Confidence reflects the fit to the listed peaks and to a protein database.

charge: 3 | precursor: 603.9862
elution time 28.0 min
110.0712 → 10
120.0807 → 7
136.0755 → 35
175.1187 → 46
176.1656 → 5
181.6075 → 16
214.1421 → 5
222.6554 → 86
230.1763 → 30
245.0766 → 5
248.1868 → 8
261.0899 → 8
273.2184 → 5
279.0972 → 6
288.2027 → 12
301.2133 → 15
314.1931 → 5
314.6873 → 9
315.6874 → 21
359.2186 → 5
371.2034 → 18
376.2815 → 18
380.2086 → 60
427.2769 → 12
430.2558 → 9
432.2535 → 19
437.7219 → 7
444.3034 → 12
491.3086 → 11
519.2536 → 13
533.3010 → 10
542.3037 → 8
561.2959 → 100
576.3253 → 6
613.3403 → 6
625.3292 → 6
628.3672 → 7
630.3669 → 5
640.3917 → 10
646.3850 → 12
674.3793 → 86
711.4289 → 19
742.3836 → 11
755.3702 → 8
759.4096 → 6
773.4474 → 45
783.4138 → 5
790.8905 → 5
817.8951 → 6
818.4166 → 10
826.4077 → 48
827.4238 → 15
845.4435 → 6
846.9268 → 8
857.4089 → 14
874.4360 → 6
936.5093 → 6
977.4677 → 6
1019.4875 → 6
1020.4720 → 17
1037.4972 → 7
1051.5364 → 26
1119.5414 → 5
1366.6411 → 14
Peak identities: {"175.1187": "y1", "444.3034": "y3", "222.6554": "y3 2+", "630.3669": "y5", "315.6874": "y5 2+", "759.4096": "y6", "380.2086": "y6 2+", "874.4360": "y7", "437.7219": "y7 2+", "1037.4972": "y8", "519.2536": "y8 2+", "625.3292": "y10 2+", "755.3702": "y12 2+", "674.3793": "b4", "773.4474": "b5", "936.5093": "b6", "1051.5364": "b7", "1366.6411": "b10", "818.4166": "b12 2+", "314.1931": "y2-NH3", "427.2769": "y3-NH3", "214.1421": "y3-NH3 2+", "542.3037": "y4-NH3", "613.3403": "y5-NH3", "742.3836": "y6-NH3", "371.2034": "y6-H2O 2+", "857.4089": "y7-NH3", "1019.4875": "y8-H2O", "1020.4720": "y8-NH3", "1119.5414": "y9-NH3", "245.0766": "internal DE", "261.0899": "internal ME", "279.0972": "internal YD", "136.0755": "imm. Y"}
Proposed peptides:
* [TMT6plex]-AMEIVYDEADLRR, probability 99%
Modified residues: a TMT 6/10/11-plex tag on the N-terminus | Elemental formula: C75[13C]4H129N20[15N]O25S | Mass error: +4.1 ppm | Bonds covered: 9 of 12 | From protein: Carbamoyl phosphate synthase large chain (carB, P63737) | Residues: 724-736 | Protein's organism: Escherichia coli | Order not shown by the fragments: M2-E3, A9-D10, L11-R12

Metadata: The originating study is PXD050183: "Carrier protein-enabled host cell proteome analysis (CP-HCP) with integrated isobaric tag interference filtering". The sample is from Escherichia coli. The sample: strain: DH5-alpha; material: cell lysate digest; medium: LB broth. Proteolytic enzyme: trypsin. Fragmentation by HCD; spectra measured on Orbitrap Fusion.